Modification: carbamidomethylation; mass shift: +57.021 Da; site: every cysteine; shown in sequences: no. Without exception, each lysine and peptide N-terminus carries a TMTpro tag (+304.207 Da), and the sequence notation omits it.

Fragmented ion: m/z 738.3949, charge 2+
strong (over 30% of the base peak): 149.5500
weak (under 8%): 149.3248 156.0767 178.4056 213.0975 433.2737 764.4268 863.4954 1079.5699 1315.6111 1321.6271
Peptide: QPYAVSELAGH (confidence 90%)
Elemental formula: C60[13C]7H103N15[15N]2O20
Monoisotopic mass: 1474.7741 Da
Backbone bonds with an ion: 6 of 10
From protein: Large ribosomal subunit protein uL4 (RPL4, P36578)
Protein's organism: Homo sapiens
Precursor neutral mass: 1474.775 Da
Cleavage: one end was not made by the enzyme
Peak labels:
ion	m/z
y1	156.0767
y2	213.0975
b1	433.2737
b4	764.4268
b5	863.4954
b7	1079.5699

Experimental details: Sample from Homo sapiens. Conditions of this sample: strain: HCT116; material: cell lysate; extract: soluble fraction after 48-58 °C heat gradient; multiplexed treatments: water control, O-acetyl-ADP-ribose, ADP-ribose, nicotinamide, NAD, AMP (1 mM each). Protein cleavage by trypsin. Mass spectrometer: Orbitrap Fusion Lumos. Fragmentation method: HCD.